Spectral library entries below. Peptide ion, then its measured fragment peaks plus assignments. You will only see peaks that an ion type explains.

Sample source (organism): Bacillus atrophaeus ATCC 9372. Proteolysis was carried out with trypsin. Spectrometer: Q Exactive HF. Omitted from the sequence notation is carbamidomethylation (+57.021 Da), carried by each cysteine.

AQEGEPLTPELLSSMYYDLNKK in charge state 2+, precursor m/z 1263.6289
(183.077, 6) <b2-NH3>
(183.149, 7) <internal PL-CO>
(187.071, 9) <internal EG>
(200.102, 14) <b2>
(211.143, 9) <internal PL>
(258.108, 9) <internal QE>
(284.124, 6) <internal GEP>
(294.182, 9) <internal PLT-H2O>
(298.102, 13) <internal EGE-H2O>
(312.191, 12) <internal PLT>
(316.112, 11) <internal EGE>
(329.144, 7) <b3>
(340.183, 5) <internal EPL>
(369.139, 6) <b4-NH3>
(386.163, 8) <b4>
(389.248, 7) <y3>
(502.333, 8) <y4>
(515.208, 17) <b5>
(617.367, 10) <y5>
(725.344, 11) <b7>
(780.427, 9) <y6>
(808.392, 7) <b8-H2O>
(826.395, 23) <b8>
(850.926, 13) <y14++>
(901.440, 7) <y15++>
(943.480, 12) <y7>
(1006.531, 25) <y17++>
(1074.529, 7) <y8>
(1161.541, 13) <y9>
(1248.578, 22) <y10>
(1254.600, 6) <prec-H2O++>
(1361.663, 16) <y11>
(1474.751, 9) <y12>
(1700.859, 100) <y14>
(1784.892, 6) <y15-NH3>
(1801.915, 24) <y15>
(1994.990, 7) <y17-NH3>
(2012.025, 44) <y17>
Confidence: 99%

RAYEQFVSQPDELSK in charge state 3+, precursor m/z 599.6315
(129.102, 16) <y1-H2O>
(136.075, 4) <imm(Y)>
(147.112, 8) <y1>
(213.086, 7) <internal PD>
(216.098, 10) <internal SQ>
(225.122, 4) <internal EL-H2O>
(234.144, 8) <y2>
(243.133, 4) <internal EL>
(245.076, 4) <internal DE>
(324.658, 8) <b5++>
(342.130, 17) <internal PDE>
(344.678, 7) <y6++>
(347.227, 9) <y3>
(358.160, 5) <internal DEL>
(391.206, 8) <b3>
(398.192, 5) <b6++>
(399.702, 6) <y7-H2O++>
(455.212, 14) <internal PDEL>
(476.269, 11) <y4>
(520.251, 19) <b4>
(542.243, 6) <internal PDELS>
(591.303, 12) <y5>
(620.318, 6) <a5>
(648.309, 96) <b5>
(688.350, 100) <y6>
(767.382, 34) <a6>
(778.357, 7) <b6-NH3>
(795.377, 89) <b6>
(798.392, 5) <y7-H2O>
(799.384, 16) <y7-NH3>
(866.446, 12) <a7>
(894.449, 13) <b7>
(903.440, 55) <y8>
(963.461, 7) <b8-H2O>
(1002.506, 7) <y9>
Confidence: 99%

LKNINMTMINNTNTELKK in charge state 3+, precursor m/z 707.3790
(147.112, 16) <y1>
(200.140, 28) <internal NI-CO>
(216.098, 7) <internal NT>
(225.158, 8) <b2-NH3>
(228.134, 28) <internal NI>
(233.095, 12) <internal MT>
(242.185, 37) <b2>
(246.091, 14) <internal NM>
(275.208, 17) <y2>
(342.176, 16) <internal NIN>
(345.139, 8) <internal NTE>
(356.228, 22) <b3>
(388.292, 20) <y3>
(399.221, 10) <b7-H2O++>
(408.225, 9) <b7++>
(417.242, 7) <y7++>
(469.312, 10) <b4>
(474.255, 8) <y8++>
(522.768, 8) <y9-NH3++>
(531.280, 19) <y9++>
(583.348, 9) <b5>
(587.820, 14) <y10++>
(618.381, 20) <y5>
(653.341, 7) <y11++>
(714.394, 15) <b6>
(732.422, 44) <y6>
(769.383, 10) <y13++>
(797.426, 14) <b7-H2O>
(798.414, 7) <b7-NH3>
(815.441, 31) <b7>
(817.897, 7) <y14-NH3++>
(826.403, 19) <y14++>
(833.478, 31) <y7>
(929.475, 20) <b8-NH3>
(939.966, 28) <y16++>
(946.484, 51) <b8>
(947.500, 71) <y8>
(1043.551, 15) <y9-H2O>
(1044.533, 41) <y9-NH3>
(1059.561, 13) <b9>
(1061.558, 100) <y9>
(1157.603, 18) <y10-NH3>
(1174.640, 41) <y10>
(1305.667, 23) <y11>
(1406.720, 16) <y12>
Confidence: 99%

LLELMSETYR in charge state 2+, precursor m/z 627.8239
(102.055, 7) <imm(E)>
(104.053, 7) <imm(M)>
(136.076, 8) <imm(Y)>
(175.119, 14) <y1>
(199.180, 100) <a2>
(215.138, 16) <internal LE-CO>
(227.175, 65) <b2>
(243.133, 18) <internal LE>
(338.179, 4) <y2>
(356.218, 41) <b3>
(439.229, 13) <y3>
(469.299, 6) <b4>
(487.258, 4) <internal LELM>
(568.269, 9) <y4>
(655.305, 54) <y5>
(769.316, 4) <y6-NH3>
(786.342, 70) <y6>
(899.425, 60) <y7>
(1010.458, 11) <y8-H2O>
(1028.469, 89) <y8>
(1141.551, 9) <y9>
Confidence: 99%